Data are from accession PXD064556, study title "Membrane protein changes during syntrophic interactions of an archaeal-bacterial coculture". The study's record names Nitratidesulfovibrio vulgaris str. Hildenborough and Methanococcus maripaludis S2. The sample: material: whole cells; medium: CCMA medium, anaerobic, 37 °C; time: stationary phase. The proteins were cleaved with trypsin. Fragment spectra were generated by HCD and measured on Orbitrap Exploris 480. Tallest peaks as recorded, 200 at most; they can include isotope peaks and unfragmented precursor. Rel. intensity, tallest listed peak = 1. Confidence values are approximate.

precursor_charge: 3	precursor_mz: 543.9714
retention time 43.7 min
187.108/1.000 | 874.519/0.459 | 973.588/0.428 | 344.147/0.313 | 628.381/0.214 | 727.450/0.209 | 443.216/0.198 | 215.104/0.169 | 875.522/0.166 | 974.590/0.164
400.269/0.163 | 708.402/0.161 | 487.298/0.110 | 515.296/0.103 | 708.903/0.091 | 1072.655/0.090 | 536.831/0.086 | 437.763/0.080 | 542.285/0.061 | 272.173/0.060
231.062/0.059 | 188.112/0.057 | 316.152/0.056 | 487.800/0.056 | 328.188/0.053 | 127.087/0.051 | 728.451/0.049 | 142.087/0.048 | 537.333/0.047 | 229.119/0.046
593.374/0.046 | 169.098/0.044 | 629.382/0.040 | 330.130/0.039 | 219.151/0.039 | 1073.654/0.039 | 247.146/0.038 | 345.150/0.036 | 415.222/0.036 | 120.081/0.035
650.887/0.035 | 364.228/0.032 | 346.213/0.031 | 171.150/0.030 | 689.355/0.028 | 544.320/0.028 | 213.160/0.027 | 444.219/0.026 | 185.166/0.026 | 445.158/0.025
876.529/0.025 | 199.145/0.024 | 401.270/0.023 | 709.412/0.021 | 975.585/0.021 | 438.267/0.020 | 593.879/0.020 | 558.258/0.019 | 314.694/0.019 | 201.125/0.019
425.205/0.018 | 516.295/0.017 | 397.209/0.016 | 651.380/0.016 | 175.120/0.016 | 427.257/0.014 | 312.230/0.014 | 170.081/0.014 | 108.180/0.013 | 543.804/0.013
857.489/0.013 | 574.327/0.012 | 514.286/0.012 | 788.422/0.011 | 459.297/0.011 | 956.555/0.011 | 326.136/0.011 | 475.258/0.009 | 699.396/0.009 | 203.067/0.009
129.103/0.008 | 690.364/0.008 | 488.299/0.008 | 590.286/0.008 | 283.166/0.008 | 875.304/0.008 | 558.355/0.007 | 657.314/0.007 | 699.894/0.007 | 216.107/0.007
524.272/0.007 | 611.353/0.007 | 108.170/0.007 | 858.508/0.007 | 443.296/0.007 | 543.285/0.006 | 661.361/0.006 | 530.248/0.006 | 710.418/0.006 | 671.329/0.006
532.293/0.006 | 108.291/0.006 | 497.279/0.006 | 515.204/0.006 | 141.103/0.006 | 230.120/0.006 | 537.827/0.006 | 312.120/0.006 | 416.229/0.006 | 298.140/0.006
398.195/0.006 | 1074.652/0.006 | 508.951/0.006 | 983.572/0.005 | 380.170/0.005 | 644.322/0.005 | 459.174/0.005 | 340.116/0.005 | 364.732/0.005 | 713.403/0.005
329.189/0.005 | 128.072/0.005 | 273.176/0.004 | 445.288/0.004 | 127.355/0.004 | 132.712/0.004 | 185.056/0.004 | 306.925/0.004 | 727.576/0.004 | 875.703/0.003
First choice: DVDDLVVFVLDKPR
Posterior probability: 0.99
Modifications: none | Calculated monoisotopic mass: 1628.8774 Da | Backbone bonds with an ion: 12 of 13 | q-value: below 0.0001 | From protein: Fructose-1,6-bisphosphatase (glpX, Q72BU5) | Position in protein: 157-170 | Residues the ladder does not order: D1-V2
Annotation: imm F 120.081 | int. VV-CO 171.150 | y1 175.120 | int. LV-CO 185.166 | a2 187.108 | a2 iso1 188.112 | int. VV 199.145 | int. DL-CO 201.125 | int. DD-CO 203.067 | int. LV 213.160 | b2 215.104 | b2 iso1 216.107 | int. VF-CO 219.151 | int. DL 229.119 | int. DL iso1 230.120 | int. DD 231.062 | int. VF 247.146 | y2 272.173 | y2 iso1 273.176 | b3-H2O 312.120 | int. LVV 312.230 | y5²⁺ 314.694 | int. DLV 328.188 | int. DLV iso1 329.189 | b3 330.130 | int. DDL 344.147 | int. DDL iso1 345.150 | int. VVF 346.213 | y6²⁺ 364.228 | y6²⁺ iso1 364.732 | y3 400.269 | y3 iso1 401.270 | int. DLVV 427.257 | y7²⁺ 437.763 | y7²⁺ iso1 438.267 | int. VDDL 443.216 | int. VDDL iso1 444.219 | b4 445.158 | int. LVVF 459.297 | int. FVLD 475.258 | y8²⁺ 487.298 | y8²⁺ iso1 487.800 | y8²⁺ iso2 488.299 | y4 515.296 | y4 iso1 516.295 | y9²⁺ 536.831 | y9²⁺ iso1 537.333 | y10²⁺ 593.374 | y10²⁺ iso1 593.879 | y5-NH3 611.353 | y5 628.381 | y5 iso1 629.382 | y11²⁺ 650.887 | b6 657.314 | y12-H2O²⁺ 699.396 | y12-H2O²⁺ iso1 699.894 | y12²⁺ 708.402 | y12²⁺ iso1 708.903 | y6 727.450 | y6 iso1 728.451 | y7-NH3 857.489 | y7 874.519 | y7 iso1 875.522 | y7 iso2 876.529 | y8-NH3 956.555 | y8 973.588 | y8 iso1 974.590 | y8 iso2 975.585 | y9 1072.655 | y9 iso1 1073.654 | y9 iso2 1074.652